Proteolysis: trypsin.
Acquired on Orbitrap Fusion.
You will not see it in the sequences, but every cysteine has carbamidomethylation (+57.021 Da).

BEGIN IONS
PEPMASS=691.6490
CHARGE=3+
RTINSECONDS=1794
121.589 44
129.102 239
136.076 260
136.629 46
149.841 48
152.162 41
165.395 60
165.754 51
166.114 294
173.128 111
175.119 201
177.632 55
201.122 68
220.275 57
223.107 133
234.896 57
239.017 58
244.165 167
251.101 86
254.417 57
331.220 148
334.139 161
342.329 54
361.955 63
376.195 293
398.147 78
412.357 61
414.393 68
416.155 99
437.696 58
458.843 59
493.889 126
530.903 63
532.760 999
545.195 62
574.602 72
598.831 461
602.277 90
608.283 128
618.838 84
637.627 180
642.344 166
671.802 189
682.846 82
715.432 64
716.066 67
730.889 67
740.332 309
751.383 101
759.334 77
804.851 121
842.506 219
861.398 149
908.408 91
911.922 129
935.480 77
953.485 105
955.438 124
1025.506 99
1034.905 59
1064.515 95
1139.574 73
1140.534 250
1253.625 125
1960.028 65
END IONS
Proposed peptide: YSTLEHYDPTDYAADRR
Probability: 0.99
Alternatives: nothing close
Modifications: none; Error: +0.8 ppm; Matched intensity: 49%; Bonds covered: 10 of 16; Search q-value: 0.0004; Neutral mass: 2071.925 Da; Order not fixed by the main ion series: Y7-D8, P9-D11, Y12-D15
Peaks accounted for:
136.076	immonium Y
166.114	y2++
175.119	y1
223.107	a2
251.101	b2
331.220	y2
334.139	b3-H2O
376.195	y6++
416.155	int HYD
532.760	y9++
545.195	int EHYD
574.602	y14+++
608.283	y15+++
671.802	y11++
740.332	y12++
751.383	y6
804.851	y13++
861.398	y14++
911.922	y15++
955.438	y16++
1064.515	y9